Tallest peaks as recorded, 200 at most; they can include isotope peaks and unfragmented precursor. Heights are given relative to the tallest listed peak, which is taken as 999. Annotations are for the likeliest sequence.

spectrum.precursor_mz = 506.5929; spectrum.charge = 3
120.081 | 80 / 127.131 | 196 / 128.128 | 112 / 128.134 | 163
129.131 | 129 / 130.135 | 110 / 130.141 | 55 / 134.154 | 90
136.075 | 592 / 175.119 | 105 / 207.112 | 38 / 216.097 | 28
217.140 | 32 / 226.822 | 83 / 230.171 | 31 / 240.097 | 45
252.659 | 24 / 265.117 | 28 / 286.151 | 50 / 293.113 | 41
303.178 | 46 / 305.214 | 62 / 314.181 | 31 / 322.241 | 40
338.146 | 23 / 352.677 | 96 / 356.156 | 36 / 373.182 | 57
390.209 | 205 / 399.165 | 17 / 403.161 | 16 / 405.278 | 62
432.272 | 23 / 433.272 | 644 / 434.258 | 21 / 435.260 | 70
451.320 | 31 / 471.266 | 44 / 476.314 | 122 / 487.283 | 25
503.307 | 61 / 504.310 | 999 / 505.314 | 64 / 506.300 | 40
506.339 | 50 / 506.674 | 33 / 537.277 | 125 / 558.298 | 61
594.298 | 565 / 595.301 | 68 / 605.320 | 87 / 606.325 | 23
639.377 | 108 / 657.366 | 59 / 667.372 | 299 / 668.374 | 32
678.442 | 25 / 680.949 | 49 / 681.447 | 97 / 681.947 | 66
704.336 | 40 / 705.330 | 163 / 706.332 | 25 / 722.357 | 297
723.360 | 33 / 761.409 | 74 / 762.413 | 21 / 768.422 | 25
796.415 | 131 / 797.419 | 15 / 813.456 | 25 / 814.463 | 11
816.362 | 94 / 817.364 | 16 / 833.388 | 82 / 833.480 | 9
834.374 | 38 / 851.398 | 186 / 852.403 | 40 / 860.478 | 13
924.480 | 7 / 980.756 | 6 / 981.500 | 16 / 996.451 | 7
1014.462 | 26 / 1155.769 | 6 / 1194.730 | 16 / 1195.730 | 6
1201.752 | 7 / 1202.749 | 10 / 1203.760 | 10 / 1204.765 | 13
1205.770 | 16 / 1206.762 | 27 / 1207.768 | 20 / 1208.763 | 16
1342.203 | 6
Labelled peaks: 175.119 = y1 | 303.178 = y2 | 390.209 = y3 | 537.277 = y4 | 594.298 = y5 | 722.357 = y6 | 851.398 = y7 | 1014.462 = y8 | 433.272 = b1 | 504.310 = b2 | 667.372 = b3 | 796.415 = b4 | 924.480 = b5 | 981.500 = b6 | 286.151 = y2-NH3 | 373.182 = y3-NH3 | 705.330 = y6-NH3 | 352.677 = y6-H2O 2+ | 833.388 = y7-H2O | 834.374 = y7-NH3 | 996.451 = y8-H2O | 487.283 = b2-NH3 | 405.278 = a1 | 476.314 = a2 | 639.377 = a3 | 768.422 = a4 | 216.097 = int. SQ | 265.117 = int. YE-CO | 293.113 = int. YE | 120.081 = immonium F | 136.075 = immonium Y | 305.214 = cleaved tag | 127.131 = reporter ion | 128.128 = reporter ion | 128.134 = reporter ion | 129.131 = reporter ion | 130.135 = reporter ion | 130.141 = reporter ion | 134.154 = reporter ion | 505.314 = b2 isotope | 595.301 = y5 isotope | 668.374 = b3 isotope | 706.332 = y6-NH3 isotope | 723.360 = y6 isotope | 797.419 = b4 isotope | 852.403 = y7 isotope
Best match: (+304.21)-QAYEQGFSQR - near certain
Elemental formula: C60[13C]7H101N17[15N]2O21 | Calculated mass: 1516.7595 Da | Precursor mass error: -1.7 ppm | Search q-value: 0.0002 | Neutral mass: 1516.757 Da

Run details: The enzyme used for digestion was trypsin. Run on Orbitrap Fusion Lumos.